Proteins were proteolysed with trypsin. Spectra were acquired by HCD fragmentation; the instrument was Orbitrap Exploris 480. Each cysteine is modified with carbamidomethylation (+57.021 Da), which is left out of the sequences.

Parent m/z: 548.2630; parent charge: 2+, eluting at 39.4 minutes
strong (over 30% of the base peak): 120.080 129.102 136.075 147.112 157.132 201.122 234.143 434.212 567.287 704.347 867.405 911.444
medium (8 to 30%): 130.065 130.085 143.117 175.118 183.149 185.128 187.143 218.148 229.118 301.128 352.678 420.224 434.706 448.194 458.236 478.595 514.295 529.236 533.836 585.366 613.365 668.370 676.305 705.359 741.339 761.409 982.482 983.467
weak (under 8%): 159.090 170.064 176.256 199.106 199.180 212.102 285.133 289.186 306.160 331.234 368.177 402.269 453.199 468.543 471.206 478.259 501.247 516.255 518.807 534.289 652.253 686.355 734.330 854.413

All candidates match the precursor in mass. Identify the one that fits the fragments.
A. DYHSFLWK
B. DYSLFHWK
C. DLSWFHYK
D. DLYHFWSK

D - DLYHFWSK. Matched b and y ions stand at 1 for A, 1 for B, 4 for C and 11 for D.

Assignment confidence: 90%
Peak identities: [(201.122, "a2"), (136.075, "immonium Y"), (120.080, "immonium F"), (129.102, "y1-H2O"), (704.347, "y5"), (867.405, "y6"), (434.212, "y6++"), (567.287, "y4"), (147.112, "y1"), (234.143, "y2"), (130.085, "y1-NH3"), (420.224, "y3"), (352.678, "y5++"), (301.128, "int YH"), (229.118, "b2"), (676.305, "b5"), (529.236, "b4"), (448.194, "int YHF"), (285.133, "int HF"), (159.090, "immonium W")]